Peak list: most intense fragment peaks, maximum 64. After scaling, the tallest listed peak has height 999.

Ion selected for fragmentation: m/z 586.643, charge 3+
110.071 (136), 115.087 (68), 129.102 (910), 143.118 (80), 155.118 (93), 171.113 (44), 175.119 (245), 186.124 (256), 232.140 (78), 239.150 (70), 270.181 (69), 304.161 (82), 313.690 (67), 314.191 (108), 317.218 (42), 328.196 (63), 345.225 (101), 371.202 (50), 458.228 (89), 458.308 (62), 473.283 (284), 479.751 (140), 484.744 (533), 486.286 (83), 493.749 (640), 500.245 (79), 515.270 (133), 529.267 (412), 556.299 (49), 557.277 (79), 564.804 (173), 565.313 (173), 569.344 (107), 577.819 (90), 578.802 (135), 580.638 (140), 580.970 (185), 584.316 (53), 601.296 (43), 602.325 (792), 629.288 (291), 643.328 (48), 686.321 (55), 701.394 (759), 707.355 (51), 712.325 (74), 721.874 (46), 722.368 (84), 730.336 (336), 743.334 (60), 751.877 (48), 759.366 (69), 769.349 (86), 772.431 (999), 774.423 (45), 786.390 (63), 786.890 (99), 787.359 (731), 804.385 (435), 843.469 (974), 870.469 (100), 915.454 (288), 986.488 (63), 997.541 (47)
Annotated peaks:
mz,ion
175.119,y1
232.140,y2
345.225,y3
473.283,y4
602.325,y5
701.394,y6
772.431,y7
843.469,y8
486.286,y9²⁺
751.877,y14²⁺
371.202,b3
500.245,b4
629.288,b5
730.336,b6
787.359,b7
915.454,b8
458.228,b8²⁺
986.488,b9
493.749,b9²⁺
529.267,b10²⁺
578.802,b11²⁺
643.328,b12²⁺
707.355,b13²⁺
328.196,y3-NH3
584.316,y5-H2O
239.150,b2-NH3
712.325,b6-H2O
769.349,b7-H2O
484.744,b9-H2O²⁺
601.296,a5
759.366,a7
580.638,p-H2O³⁺
580.970,p-NH3³⁺
143.118,int(AV-CO)
171.113,int(AV)
186.124,int(GK)
Matches:
1. VRDEETGKAAVEQIGR, very strong
PTMs: none
Cleavages seen: 14 of 15
Protein match: Uncharacterized protein (Amuc_0793, B2UQ92)
Residues: 177-192

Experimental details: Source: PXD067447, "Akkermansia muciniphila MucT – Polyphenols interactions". Source species: Akkermansia muciniphila ATCC BAA-835. Enzyme: trypsin. Spectra from Orbitrap Exploris 480, fragmentation method HCD.